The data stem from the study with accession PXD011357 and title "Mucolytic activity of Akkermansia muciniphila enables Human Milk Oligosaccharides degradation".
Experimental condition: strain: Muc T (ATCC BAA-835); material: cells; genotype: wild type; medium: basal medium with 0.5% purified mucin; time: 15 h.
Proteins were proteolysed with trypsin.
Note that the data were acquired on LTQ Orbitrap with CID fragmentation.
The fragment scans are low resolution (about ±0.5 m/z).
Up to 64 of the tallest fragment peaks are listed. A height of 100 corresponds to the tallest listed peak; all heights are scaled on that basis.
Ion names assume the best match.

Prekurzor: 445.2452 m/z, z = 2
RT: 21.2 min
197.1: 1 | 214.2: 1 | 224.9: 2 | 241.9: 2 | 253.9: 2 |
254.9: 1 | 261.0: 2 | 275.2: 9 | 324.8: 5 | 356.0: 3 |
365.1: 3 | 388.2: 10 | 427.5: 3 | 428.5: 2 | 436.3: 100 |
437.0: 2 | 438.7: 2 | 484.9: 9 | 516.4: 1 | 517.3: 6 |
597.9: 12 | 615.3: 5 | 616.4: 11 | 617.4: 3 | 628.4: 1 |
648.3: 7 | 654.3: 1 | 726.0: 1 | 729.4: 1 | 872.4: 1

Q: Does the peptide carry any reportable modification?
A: No modification to report.

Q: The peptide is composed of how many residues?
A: It has 8 residues.

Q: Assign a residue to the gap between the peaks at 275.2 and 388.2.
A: Taking the difference yields 113.0, in agreement with leucine or isoleucine (L/I), residue mass 113.1.

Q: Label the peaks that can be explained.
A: y(3) = 275.2; y(6) 2+ = 324.8; b(3)-NH3 = 356.0; y(4) = 388.2; p-H2O 2+ = 436.3; y(5) = 517.3; b(5) = 615.3; y(6) = 648.3; b(6)-H2O = 654.3

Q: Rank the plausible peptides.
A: QIMELGAK
Confidence in the match: 98%
Also possible: none found

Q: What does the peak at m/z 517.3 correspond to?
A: The ion observed at m/z 517.3 is y(5). It represents the last 5 residues (ELGAK), charge 1+.

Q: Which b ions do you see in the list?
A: b5.

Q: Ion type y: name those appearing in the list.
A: y3, y4, y5 and y6.